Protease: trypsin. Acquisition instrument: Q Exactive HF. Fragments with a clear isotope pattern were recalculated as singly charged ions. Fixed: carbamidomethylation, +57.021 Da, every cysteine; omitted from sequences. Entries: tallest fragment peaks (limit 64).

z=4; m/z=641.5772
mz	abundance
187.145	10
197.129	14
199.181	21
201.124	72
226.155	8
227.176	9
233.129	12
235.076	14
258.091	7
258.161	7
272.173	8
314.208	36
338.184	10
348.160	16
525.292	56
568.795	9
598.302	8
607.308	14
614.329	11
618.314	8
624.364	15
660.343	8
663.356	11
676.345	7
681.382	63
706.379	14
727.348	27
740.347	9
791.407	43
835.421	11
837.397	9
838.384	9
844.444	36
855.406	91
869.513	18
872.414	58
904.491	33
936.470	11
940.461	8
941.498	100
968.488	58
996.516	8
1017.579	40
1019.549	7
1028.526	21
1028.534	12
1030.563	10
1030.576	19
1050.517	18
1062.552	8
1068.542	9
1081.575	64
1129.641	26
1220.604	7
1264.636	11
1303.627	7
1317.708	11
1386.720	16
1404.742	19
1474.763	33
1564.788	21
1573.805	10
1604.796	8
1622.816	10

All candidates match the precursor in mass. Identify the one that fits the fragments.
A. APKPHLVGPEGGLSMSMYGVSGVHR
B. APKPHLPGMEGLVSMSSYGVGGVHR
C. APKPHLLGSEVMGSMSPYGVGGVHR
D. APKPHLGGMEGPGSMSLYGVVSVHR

C fits best. Matched fragment ions of the b and y series: 1 for A, 4 for B, 13 for C and 0 for D.

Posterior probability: 99%
Peak annotations: 941.498 y9; 681.382 y7; 525.292 y5; 844.444 y8; 1129.641 b11; 1028.526 y10; 1404.742 b14; 1386.720 b14-H2O; 624.364 y6; 1317.708 b13; 1030.563 b10; 1622.816 b16; 1604.796 b16-H2O; 272.173 b8^3; 1303.627 y13